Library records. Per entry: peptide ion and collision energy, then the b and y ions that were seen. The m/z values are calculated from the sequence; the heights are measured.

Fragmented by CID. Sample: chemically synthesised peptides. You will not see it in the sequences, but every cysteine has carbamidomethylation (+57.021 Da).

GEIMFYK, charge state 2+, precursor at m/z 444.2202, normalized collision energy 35
147.11	2	y1
187.07	30	b2
300.16	19	b3
310.18	6	y2
351.19	12	y5 2+
415.71	2	y6 2+
431.20	6	b4
457.24	12	y3
578.26	4	b5
588.29	51	y4
701.37	100	y5
741.33	6	b6

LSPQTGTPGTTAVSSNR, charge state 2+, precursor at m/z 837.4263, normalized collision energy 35
463.23	5	y4
562.29	2	y5
633.33	2	y6
685.35	6	b7
734.38	2	y7
737.37	100	y15 2+
780.88	3	y16 2+
892.45	1	y9
989.50	45	y10
1090.55	5	y11
1147.57	8	y12
1211.63	3	b13
1248.62	7	y13

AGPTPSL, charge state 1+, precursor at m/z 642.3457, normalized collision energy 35
219.13	4	y2
316.19	100	y3
327.17	8	b4
417.23	2	y4
424.22	3	b5
511.25	10	b6
514.29	26	y5
571.31	3	y6

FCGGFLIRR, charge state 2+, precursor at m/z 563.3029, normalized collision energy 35
175.12	40	y1
279.20	4	y4 2+
308.11	34	b2
331.22	13	y2
352.73	4	y5 2+
365.13	6	b3
381.24	9	y6 2+
409.75	70	y7 2+
422.15	15	b4
444.30	17	y3
476.25	6	b8 2+
489.77	64	y8 2+
557.39	15	y4
569.22	2	b5
682.30	15	b6
704.46	6	y5
761.48	4	y6
795.39	6	b7
818.50	32	y7
951.49	100	b8
978.53	6	y8

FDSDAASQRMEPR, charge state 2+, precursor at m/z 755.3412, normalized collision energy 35
272.17	43	y2
401.21	2	y3
452.23	2	y7 2+
487.75	2	y8 2+
523.26	87	y9 2+
532.25	6	y4
580.78	2	y10 2+
607.24	2	b6
624.29	100	y11 2+
668.29	1	b12 2+
681.81	1	y12 2+
688.36	1	y5
978.43	3	b9
1109.47	3	b10
1238.51	84	b11
1335.56	3	b12

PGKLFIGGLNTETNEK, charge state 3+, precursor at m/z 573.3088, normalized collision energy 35
272.17	1	b5 2+
276.16	2	y2
283.18	14	b3
310.65	2	y5 2+
328.71	24	b6 2+
357.22	8	b7 2+
361.17	6	y6 2+
385.73	12	b8 2+
390.20	9	y3
396.26	12	b4
418.19	12	y7 2+
442.27	32	b9 2+
474.74	9	y8 2+
491.25	67	y4
499.30	29	b10 2+
503.25	6	y9 2+
531.76	13	y10 2+
543.33	27	b5
549.82	23	b11 2+
588.30	13	y11 2+
614.34	16	b12 2+
620.29	66	y5
656.41	44	b6
661.83	11	y12 2+
664.86	12	b13 2+
713.43	31	b7
718.38	3	y13 2+
721.34	92	y6
721.89	36	b14 2+
770.46	62	b8
782.42	10	y14 2+
786.41	28	b15 2+
810.93	27	y15 2+
835.38	100	y7
883.54	41	b9
948.46	4	y8
997.58	8	b10
1005.48	7	y9
1062.51	20	y10

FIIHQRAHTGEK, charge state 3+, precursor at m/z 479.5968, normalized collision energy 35
261.16	9	b2
398.23	1	b6 2+
434.22	2	y4
463.74	9	y8 2+
502.28	1	b8 2+
511.30	2	b4
532.27	18	y9 2+
571.28	3	y5
581.32	1	b10 2+
588.82	100	y10 2+
645.84	17	b11 2+